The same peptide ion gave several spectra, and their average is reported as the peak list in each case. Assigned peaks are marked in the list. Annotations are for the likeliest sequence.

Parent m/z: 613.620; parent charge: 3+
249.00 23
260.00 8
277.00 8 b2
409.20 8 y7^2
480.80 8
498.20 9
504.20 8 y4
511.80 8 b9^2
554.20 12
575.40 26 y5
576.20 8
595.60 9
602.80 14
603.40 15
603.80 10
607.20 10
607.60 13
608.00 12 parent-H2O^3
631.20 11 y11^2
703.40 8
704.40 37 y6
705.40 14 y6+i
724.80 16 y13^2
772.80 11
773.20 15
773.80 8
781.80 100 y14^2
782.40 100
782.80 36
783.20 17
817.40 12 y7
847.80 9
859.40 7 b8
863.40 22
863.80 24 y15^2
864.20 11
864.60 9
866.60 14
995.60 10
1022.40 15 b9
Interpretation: IYDADHSGYIEADELK [near certain]
Molecular formula: C81H119N19O30
Calculated monoisotopic mass: 1837.8370 Da
Share of listed intensity explained: 43%
Backbone bonds with an ion: 9 of 15

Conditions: The sample analysed here came from Danio rerio. The experiment used CID for fragmentation. MS2 resolution: low (0.5 m/z tolerance).